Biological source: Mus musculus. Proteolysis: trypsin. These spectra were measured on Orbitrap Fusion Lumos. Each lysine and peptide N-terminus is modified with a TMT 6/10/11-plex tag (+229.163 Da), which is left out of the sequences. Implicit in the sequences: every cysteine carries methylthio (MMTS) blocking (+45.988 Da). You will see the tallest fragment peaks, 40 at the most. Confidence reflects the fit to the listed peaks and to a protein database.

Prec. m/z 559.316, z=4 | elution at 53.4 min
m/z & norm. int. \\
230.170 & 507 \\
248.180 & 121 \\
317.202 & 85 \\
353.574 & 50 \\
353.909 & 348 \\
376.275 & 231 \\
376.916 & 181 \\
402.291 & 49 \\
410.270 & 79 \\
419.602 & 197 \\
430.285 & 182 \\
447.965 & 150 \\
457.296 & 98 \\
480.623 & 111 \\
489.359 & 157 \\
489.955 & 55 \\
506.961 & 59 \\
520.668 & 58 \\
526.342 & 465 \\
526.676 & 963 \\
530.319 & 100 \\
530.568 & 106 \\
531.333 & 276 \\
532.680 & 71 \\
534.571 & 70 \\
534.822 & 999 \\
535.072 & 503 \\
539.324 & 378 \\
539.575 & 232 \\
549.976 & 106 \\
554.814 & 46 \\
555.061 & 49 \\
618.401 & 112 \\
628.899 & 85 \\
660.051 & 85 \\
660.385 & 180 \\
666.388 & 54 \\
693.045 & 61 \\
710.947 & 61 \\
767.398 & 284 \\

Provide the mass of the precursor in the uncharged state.
The calculation (m/z − 1.00728) × 4 returns 2233.235 Da.

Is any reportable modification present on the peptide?
Affirmative: phosphorylation on S4.

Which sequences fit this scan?
KKDS(ph)QICELK [confident, 99%]

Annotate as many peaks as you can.
230.170 (cleaved tag); 353.909 (b3+++); 376.275 (y1); 489.359 (y2); 489.955 (b6+++); 534.822 (parent-H3PO4++++); 535.072 (parent-H3PO4++++ M+1); 554.814 (parent-H2O++++); 555.061 (parent-NH3++++); 618.401 (y3); 628.899 (b5-H3PO4++); 767.398 (y4)

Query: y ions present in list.
y1, y2, y3 and y4.